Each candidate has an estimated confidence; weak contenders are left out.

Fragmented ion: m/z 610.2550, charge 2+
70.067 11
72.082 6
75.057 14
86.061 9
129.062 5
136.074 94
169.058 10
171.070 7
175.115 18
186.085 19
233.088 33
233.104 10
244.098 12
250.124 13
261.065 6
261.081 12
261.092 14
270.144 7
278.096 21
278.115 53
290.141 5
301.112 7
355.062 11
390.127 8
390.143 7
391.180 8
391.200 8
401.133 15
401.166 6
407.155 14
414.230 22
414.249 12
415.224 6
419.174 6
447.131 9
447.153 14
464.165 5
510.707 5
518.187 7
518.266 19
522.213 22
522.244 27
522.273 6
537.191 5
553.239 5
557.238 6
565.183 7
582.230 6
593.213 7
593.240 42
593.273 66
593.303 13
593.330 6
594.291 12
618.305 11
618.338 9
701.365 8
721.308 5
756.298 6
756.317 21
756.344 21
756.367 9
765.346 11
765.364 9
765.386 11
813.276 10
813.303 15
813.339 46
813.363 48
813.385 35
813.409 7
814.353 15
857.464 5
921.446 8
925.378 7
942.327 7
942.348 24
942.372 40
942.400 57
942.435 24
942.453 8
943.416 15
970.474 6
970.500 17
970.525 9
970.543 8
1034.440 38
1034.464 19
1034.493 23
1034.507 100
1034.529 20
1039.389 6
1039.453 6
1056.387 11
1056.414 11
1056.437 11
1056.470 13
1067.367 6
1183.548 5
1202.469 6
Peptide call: YNEGYAMTDR
Assignment confidence: 99%
Modified residues: none
Calculated mass: 1218.4975 Da
Mass error: -1.7 ppm
Explained intensity: 33%
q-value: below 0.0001
Source protein: dextransucrase (Lreu_1346, A5VL73)
Species: Limosilactobacillus reuteri
Order not shown by the fragments: none
Peaks accounted for: y1 at 175.115, y2 at 290.141, y3 at 391.200, y4 at 522.244, y5 at 593.273, y6 at 756.344, y7 at 813.363, y8 at 942.400, y9 at 1056.437, b2 at 278.115, b3 at 407.155, b4 at 464.165, y8-NH3 at 925.378, y9-NH3 at 1039.389, b2-NH3 at 261.092, b3-NH3 at 390.127, b4-NH3 at 447.153, a2 at 250.124, internal NEG at 301.112, immonium Y at 136.074, y7+i at 814.353, y8+i at 943.416

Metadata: Experimental condition: organism: Lactobacillus reuteri; strain: ATCC 23272; material: cell pellet; time: 60 h growth; medium: MRS broth, anaerobic. The protease here was trypsin. The instrument was TripleTOF 5600.